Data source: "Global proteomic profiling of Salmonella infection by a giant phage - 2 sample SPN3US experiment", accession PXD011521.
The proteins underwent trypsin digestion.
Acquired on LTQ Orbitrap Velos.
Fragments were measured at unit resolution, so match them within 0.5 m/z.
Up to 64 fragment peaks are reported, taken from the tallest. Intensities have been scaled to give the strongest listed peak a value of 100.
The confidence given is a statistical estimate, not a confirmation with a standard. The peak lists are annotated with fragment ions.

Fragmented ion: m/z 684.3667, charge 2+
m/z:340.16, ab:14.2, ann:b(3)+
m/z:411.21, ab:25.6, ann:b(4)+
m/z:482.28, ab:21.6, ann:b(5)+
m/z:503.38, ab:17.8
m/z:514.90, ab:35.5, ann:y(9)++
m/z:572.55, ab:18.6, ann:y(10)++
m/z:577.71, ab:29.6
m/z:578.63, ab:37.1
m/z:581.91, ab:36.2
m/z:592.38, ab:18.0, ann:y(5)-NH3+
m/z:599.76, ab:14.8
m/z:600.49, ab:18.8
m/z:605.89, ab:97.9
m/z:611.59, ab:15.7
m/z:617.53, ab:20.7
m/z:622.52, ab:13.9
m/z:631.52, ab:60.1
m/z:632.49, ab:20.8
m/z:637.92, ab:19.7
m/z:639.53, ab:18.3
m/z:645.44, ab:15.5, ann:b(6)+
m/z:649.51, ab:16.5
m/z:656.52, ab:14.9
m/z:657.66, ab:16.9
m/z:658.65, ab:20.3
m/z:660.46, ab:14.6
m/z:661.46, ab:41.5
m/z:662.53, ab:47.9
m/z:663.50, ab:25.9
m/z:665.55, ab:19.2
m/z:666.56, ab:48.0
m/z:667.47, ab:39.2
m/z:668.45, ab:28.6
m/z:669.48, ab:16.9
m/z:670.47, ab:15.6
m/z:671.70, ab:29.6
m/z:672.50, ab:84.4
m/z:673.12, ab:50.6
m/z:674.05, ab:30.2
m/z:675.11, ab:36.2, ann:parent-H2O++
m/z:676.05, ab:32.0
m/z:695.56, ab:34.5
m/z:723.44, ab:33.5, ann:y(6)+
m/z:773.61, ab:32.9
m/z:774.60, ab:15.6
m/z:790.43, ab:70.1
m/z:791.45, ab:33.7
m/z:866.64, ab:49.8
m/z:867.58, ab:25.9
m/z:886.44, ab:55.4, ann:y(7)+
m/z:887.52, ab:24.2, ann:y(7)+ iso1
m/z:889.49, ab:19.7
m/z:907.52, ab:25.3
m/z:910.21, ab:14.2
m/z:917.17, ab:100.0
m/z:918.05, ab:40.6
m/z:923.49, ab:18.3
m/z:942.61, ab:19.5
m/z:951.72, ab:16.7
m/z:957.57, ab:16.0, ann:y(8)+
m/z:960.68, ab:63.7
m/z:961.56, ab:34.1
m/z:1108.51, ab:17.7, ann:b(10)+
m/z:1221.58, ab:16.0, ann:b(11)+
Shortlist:
1. (-17.03)-QLDAAYNHVLLK	0.90
Mods: cyclisation to pyroglutamate on the N-terminus
Theoretical neutral mass: 1366.7245 Da
Explained intensity: 18%
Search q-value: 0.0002
Neutral mass: 1366.719 Da
Order not shown by the fragments: Q1-L2, N7-L10